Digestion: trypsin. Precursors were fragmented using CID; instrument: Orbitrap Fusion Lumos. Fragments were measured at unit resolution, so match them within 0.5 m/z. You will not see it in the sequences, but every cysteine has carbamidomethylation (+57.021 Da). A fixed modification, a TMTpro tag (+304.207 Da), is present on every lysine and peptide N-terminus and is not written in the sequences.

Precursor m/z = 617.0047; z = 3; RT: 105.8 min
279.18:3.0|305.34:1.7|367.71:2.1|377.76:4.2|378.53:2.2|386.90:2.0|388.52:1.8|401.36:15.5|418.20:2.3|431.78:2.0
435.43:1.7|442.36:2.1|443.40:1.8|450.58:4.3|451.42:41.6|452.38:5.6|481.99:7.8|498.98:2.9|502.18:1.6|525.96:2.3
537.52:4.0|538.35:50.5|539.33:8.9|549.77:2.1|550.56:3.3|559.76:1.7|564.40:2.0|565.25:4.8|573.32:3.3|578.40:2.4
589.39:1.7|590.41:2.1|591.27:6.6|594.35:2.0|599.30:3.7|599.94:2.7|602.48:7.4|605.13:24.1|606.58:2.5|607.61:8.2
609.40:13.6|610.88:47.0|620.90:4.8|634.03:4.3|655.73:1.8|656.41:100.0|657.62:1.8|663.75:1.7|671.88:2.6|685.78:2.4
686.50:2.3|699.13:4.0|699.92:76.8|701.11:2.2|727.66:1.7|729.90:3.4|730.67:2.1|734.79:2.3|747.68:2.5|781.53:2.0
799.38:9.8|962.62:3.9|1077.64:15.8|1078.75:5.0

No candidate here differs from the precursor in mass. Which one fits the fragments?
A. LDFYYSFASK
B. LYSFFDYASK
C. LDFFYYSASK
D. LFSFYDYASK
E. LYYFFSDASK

Which one? D, LFSFYDYASK. Matched b and y ion counts: 6 for A, 9 for B, 5 for C, 12 for D and 5 for E.

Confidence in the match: firm
Marked peaks: 418.20 (b1), 451.42 (y1), 452.38 (y1 iso1), 481.99 (b5++), 525.96 (y6++), 538.35 (y2), 565.25 (b2), 599.30 (y7++), 609.40 (y3), 610.88 (precursor-H2O+++), 620.90 (b7++), 656.41 (b8++), 699.92 (b9++), 799.38 (b4), 962.62 (b5), 1077.64 (b6), 1078.75 (b6 iso1)